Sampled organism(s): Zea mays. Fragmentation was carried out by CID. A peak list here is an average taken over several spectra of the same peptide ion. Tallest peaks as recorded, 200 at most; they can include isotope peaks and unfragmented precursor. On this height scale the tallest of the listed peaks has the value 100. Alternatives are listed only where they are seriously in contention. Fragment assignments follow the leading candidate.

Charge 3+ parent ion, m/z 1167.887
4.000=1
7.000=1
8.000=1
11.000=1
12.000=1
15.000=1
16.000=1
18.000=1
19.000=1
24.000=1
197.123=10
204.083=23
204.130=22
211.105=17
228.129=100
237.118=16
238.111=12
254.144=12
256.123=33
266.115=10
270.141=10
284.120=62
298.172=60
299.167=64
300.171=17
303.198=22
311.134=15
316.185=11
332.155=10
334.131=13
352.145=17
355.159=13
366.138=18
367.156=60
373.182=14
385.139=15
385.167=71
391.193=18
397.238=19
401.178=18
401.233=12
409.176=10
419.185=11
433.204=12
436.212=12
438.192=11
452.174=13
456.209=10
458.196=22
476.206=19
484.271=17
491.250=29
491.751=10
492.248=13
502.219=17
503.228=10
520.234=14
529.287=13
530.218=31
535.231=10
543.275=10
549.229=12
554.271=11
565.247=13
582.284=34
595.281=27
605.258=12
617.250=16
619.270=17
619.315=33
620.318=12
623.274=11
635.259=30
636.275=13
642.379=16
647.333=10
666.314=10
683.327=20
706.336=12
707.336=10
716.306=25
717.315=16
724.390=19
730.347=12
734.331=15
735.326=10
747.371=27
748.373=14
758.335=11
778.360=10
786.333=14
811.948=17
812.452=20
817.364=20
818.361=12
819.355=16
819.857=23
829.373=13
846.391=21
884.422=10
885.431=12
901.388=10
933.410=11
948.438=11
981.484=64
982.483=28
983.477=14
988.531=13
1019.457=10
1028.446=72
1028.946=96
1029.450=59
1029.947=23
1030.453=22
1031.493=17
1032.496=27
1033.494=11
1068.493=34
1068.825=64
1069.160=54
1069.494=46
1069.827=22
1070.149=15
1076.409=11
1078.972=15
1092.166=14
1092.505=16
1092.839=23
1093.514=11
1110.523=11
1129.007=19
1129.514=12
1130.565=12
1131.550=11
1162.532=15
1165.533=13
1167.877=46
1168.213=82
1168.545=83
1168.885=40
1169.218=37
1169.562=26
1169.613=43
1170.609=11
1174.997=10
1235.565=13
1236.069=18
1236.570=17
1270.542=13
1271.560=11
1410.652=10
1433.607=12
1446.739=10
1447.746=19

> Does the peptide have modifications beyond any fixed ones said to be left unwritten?
Modified: yes (carbamidomethylation on C22).

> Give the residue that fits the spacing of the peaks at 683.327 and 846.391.
The match is tyrosine (Y): gap 163.064, residue mass 163.063.

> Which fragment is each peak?
204.130	y2
211.105	b2-17
228.129	b2
238.111	int PGT-18
254.144	int VPG
256.123	int PGT
266.115	int PGE-18
284.120	int PGE
298.172	int TVP
299.167	b3
300.171	b3 iso1
303.198	y3
316.185	int TLT
334.131	int TYS-18
352.145	int TYS
355.159	int APGE
385.167	int PGET
401.233	int SVTL
419.185	int PGTY
436.212	b5-17
476.206	int PGTYG
491.250	y5
492.248	y5 iso1
565.247	b6-17
582.284	b6
619.315	y7
620.318	y7 iso1
623.274	int PGTYGF
635.259	int PGETYS
666.314	b7-17
683.327	b7
730.347	y8-17
747.371	y8
748.373	y8 iso1
819.355	y15^2+
819.857	y15^2+ iso1
829.373	b8-17
846.391	b8
884.422	y9
885.431	y9 iso1
933.410	b9
981.484	y10
982.483	y10 iso1
983.477	y10 iso2
1019.457	y19-18^2+
1028.446	y19^2+
1028.946	y19^2+ iso1
1029.450	y19^2+ iso2
1029.947	y19^2+ iso3
1032.496	b10
1033.494	b10 iso1
1068.493	y30^3+
1068.825	y30^3+ iso1
1069.160	y30^3+ iso2
1069.494	y30^3+ iso3
1092.166	y31^3+
1092.505	y31^3+ iso1
1092.839	y31^3+ iso2
1110.523	y11
1167.877	precursor^3+
1168.213	precursor^3+ iso1
1168.545	precursor^3+ iso2
1168.885	precursor^3+ iso3
1235.565	y23^2+
1236.069	y23^2+ iso1
1236.570	y23^2+ iso2
1270.542	y12
1271.560	y12 iso1
1433.607	y13
1446.739	b14

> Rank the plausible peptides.
LNAPGETYSVTLTVPGTYGFYC[Carbamidomethyl]EPHQGAGMVGK
Chance of being right: 99%